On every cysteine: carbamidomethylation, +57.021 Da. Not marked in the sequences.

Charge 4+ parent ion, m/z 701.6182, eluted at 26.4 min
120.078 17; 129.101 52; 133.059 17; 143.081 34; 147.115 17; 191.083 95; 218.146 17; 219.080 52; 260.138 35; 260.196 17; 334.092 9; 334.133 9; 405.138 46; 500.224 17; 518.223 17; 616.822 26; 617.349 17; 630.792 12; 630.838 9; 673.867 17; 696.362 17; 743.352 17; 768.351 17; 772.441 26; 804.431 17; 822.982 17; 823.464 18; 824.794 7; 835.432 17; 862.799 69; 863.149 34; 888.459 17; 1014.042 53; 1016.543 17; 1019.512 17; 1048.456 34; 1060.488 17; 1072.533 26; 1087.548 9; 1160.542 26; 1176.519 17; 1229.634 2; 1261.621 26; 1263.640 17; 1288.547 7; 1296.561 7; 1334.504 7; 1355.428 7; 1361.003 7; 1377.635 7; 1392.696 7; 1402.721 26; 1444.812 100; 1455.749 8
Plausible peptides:
1. SMDAIMKPGEVTVVLGRPGSGCSTLLK - highly likely, 90%
Precursor error: -0.2 ppm; Intensity explained: 46%; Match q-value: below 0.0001
Peak identities: 147.115 -> y1, 260.196 -> y2, 1019.512 -> y10, 616.822 -> y12^2+, 1444.812 -> y14, 772.441 -> y15^2+, 1014.042 -> y20^2+, 219.080 -> b2, 405.138 -> b4, 518.223 -> b5, 1060.488 -> b10, 630.792 -> b12^2+, 129.101 -> y1-H2O, 500.224 -> b5-H2O, 1263.640 -> b25-H2O^2+, 191.083 -> a2

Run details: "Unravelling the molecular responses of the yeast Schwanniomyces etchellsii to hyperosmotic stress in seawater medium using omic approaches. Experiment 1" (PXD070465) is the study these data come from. Recorded for this sample: organism: Schwanniomyces etchellsii; strain: CECT 11406; material: yeast cells. The digestion used trypsin. The spectra were recorded on TripleTOF 6600+.